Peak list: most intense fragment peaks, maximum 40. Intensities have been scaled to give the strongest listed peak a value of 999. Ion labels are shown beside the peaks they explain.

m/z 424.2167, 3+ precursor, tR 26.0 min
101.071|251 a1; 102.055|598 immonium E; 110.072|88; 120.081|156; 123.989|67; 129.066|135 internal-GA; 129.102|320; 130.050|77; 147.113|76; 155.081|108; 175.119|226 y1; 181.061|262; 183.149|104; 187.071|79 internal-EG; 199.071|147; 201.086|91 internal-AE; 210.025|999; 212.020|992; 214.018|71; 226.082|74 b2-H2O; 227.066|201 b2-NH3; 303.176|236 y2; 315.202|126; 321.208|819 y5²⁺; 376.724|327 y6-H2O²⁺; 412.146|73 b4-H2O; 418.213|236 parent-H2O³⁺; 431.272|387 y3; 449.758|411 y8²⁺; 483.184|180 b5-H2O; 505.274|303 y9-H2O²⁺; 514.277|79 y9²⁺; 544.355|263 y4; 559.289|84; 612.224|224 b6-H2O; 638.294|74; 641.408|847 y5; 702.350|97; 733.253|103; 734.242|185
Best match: QDEGAEPLKQR [0.99]
Chemical formula: C52H87N17O20; Calculated mass: 1269.6313 Da; Precursor error: -2.4 ppm; Precursor neutral mass: 1269.628 Da

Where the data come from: The origin of the sample is Homo sapiens. Sample details: material: lung tissue; clinical group: adjacent non-malignant lung tissue; method: nanoLC-MS/MS, Q Exactive Plus, data-dependent, label-free. Fragmentation method: HCD.